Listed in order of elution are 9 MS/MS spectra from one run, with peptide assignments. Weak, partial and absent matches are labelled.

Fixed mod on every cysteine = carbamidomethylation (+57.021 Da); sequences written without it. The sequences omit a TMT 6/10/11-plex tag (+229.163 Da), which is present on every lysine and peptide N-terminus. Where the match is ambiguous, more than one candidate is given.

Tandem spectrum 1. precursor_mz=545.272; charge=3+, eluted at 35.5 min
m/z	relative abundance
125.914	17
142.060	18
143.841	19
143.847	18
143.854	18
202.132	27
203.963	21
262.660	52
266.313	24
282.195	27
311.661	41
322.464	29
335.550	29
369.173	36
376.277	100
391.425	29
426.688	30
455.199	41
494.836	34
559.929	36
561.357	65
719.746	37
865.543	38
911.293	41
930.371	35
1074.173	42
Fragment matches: no assignments
Sequence: no reliable match
Neutral mass: 1632.794 Da

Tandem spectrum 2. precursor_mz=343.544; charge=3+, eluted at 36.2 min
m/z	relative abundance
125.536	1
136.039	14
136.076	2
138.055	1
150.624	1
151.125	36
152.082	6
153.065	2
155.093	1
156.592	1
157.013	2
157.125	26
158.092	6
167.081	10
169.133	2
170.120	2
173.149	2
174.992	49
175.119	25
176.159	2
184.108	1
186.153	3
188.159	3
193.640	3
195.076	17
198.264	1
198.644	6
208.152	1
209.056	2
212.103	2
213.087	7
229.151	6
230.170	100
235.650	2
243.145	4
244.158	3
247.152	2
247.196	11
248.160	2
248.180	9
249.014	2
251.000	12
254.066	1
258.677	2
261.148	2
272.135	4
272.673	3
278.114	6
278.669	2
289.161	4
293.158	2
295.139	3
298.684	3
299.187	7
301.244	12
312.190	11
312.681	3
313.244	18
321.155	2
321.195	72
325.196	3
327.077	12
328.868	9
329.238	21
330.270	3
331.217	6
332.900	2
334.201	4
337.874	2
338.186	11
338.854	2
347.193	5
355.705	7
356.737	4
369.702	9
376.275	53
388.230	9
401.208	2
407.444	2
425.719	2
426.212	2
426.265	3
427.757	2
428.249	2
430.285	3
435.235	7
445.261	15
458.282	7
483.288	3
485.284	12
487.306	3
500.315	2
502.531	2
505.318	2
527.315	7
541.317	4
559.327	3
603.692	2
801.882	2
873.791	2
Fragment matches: y1 +R = 175.119 | y2 +N = 289.161 | y3 +V = 388.230 | y4 +P = 485.284 | y4(2+) = 243.145 | b1(2+) +R = 193.640 | b3(2+) +GT = 272.673 | b6(2+) +PVN = 427.757 | y1-NH3 = 158.092 | y2-NH3 = 272.135 | b2-NH3 = 426.265 | b3-NH3 = 527.315 | intact tag = 230.170
Sequence: RGTPVNR
How sure: 0.70
Neutral mass: 1027.610 Da

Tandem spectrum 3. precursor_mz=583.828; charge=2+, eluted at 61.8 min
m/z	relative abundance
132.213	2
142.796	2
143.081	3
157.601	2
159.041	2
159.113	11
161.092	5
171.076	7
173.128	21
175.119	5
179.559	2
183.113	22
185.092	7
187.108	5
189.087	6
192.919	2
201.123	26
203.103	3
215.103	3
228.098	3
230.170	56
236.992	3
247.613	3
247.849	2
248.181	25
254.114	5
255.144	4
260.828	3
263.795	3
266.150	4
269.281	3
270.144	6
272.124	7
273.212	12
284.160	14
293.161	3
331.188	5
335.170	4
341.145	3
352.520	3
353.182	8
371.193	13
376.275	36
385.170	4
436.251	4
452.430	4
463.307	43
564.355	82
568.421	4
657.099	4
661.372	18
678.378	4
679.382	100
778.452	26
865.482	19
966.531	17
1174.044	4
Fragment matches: no assignments
Sequence: not identified
Neutral mass: 1165.641 Da

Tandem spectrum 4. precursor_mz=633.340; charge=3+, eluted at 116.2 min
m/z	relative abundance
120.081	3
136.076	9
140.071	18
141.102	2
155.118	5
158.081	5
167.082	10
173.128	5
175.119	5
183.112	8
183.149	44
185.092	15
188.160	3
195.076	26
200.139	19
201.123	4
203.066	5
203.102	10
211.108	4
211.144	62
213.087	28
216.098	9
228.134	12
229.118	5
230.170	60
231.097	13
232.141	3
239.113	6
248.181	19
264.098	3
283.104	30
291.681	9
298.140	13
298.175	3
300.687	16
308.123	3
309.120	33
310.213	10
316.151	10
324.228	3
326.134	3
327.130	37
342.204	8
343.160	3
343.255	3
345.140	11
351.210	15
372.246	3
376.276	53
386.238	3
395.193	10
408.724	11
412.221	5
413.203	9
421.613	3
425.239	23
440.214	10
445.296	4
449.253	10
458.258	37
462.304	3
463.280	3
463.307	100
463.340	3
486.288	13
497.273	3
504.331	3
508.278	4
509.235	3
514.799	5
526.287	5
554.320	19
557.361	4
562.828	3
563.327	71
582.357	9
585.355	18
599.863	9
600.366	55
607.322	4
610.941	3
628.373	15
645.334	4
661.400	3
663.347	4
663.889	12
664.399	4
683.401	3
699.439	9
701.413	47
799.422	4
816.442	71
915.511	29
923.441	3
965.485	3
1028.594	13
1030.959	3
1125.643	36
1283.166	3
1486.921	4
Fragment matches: no assignments
Sequence: unidentified
Neutral mass: 1896.998 Da

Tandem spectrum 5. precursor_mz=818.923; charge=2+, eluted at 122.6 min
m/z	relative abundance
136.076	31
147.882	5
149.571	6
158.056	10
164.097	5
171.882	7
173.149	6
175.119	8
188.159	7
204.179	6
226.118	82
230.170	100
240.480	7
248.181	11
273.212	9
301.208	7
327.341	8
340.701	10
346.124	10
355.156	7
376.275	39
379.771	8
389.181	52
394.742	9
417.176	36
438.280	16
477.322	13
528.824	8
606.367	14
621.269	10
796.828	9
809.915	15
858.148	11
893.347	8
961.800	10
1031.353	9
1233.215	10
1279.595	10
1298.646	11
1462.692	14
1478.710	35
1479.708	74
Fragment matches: no assignments
Sequence: no peptide assigned
Neutral mass: 1635.831 Da

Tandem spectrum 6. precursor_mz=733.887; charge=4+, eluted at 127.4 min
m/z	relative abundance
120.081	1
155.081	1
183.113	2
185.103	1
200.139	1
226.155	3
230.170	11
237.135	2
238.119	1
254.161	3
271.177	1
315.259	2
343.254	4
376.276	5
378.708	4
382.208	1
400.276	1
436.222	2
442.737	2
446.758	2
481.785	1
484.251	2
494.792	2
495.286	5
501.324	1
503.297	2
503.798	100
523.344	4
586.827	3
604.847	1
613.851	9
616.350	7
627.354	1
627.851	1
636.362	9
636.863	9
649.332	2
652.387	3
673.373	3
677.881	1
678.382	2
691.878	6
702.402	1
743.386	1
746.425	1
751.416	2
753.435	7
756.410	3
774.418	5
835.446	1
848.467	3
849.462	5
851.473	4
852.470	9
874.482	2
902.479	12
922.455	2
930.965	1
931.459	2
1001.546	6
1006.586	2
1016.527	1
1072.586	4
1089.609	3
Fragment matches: no assignments
Sequence: unidentified
Neutral mass: 2931.519 Da
Some peaks fit a peptide that may have been co-isolated: IGTDGTQVAM[Oxidation]VQFTDDPRTEFK, 4+, precursor 733.38. Ions: y1 = 376.276 | b2 = 400.276 | b3 = 501.324 | y2 = 523.344 | b4 = 616.350 | y3 = 652.387 | b5 = 673.373 | y4 = 753.435 | b6 = 774.418 | b7 = 902.479 | b8 = 1001.546 | y6 = 1006.586 | b9 = 1072.586

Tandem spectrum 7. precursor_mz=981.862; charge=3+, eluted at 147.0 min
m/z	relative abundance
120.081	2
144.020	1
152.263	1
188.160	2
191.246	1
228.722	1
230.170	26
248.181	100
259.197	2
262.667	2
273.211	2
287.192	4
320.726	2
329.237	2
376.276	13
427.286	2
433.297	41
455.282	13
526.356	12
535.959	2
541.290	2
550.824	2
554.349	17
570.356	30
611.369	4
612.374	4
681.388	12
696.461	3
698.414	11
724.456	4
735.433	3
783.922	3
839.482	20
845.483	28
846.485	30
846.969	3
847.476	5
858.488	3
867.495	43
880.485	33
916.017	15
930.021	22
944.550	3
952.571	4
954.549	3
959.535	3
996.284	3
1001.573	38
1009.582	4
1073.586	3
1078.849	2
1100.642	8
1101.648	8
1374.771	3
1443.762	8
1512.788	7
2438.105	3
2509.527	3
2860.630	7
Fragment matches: no assignments
Sequence: unassigned
Neutral mass: 2942.564 Da

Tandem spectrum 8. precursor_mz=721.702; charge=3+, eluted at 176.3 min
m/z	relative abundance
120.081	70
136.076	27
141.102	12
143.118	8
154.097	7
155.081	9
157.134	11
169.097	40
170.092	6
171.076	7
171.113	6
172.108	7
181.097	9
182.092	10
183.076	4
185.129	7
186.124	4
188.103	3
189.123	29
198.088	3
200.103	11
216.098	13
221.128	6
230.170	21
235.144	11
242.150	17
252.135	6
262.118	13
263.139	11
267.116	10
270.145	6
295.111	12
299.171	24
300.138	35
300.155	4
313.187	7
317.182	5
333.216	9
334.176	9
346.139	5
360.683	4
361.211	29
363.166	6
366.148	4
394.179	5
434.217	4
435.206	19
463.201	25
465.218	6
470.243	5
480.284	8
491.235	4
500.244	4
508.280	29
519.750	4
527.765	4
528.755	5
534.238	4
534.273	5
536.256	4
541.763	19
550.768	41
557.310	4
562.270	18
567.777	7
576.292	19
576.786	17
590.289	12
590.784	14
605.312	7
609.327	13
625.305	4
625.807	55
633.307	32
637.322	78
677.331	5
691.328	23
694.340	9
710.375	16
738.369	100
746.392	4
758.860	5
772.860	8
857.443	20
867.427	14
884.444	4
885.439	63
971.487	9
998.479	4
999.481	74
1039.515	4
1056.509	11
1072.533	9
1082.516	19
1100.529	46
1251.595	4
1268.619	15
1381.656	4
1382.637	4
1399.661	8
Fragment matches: no assignments
Sequence: no confident match
Neutral mass: 2162.084 Da

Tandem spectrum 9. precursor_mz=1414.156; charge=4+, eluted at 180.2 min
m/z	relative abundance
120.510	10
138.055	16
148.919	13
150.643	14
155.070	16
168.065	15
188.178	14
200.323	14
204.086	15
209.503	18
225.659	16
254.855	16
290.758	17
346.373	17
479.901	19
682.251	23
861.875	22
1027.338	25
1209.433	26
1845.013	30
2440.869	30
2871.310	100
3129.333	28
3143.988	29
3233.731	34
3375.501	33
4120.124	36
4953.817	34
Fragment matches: no assignments
Sequence: none found
Neutral mass: 5652.595 Da

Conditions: Species: Homo sapiens. Recorded for this sample: material: lung tissue; clinical group: never-smoker lung adenocarcinoma without EGFR or ALK alteration; extract: tryptic peptides, high-pH reversed-phase fraction, global proteome; fraction: 12. The protease here was trypsin. Mass spectrometer: Q Exactive. Fragmentation method: HCD.